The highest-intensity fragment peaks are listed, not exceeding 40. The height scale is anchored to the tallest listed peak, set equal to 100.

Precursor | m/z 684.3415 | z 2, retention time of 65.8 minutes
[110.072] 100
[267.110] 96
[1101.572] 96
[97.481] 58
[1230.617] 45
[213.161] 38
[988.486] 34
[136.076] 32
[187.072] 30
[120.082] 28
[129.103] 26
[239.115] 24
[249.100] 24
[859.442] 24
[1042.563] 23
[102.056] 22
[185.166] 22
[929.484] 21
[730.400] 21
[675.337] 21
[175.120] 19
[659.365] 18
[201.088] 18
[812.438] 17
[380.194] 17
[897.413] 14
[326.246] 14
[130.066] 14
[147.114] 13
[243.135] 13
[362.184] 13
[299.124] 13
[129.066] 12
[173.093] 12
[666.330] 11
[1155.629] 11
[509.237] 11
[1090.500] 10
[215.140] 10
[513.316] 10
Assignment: HELEEAWANLR
Assignment confidence: near certain
Intensity explained: 60%
Cleavages seen: 7 of 10
Precursor neutral mass: 1366.668 Da
Assignments: immonium E = 102.056 | immonium H = 110.072 | internal-EA-CO = 173.093 | y_1 = 175.120 | internal-EA = 201.088 | internal-EL-CO = 215.140 | a_2 = 239.115 | internal-EL = 243.135 | b_2-H2O = 249.100 | b_2 = 267.110 | b_3-H2O = 362.184 | b_3 = 380.194 | b_4 = 509.237 | y_5 = 659.365 | precursor-H2O++ = 675.337 | y_6 = 730.400 | y_7 = 859.442 | y_8 = 988.486 | y_9 = 1101.572 | y_10 = 1230.617

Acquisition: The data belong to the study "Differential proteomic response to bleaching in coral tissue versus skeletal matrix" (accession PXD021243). Experimental condition: organism: Montipora capitata; material: skeletal matrix; treatment: non-bleached. The peptides result from digestion with trypsin. Acquired on Q Exactive with HCD.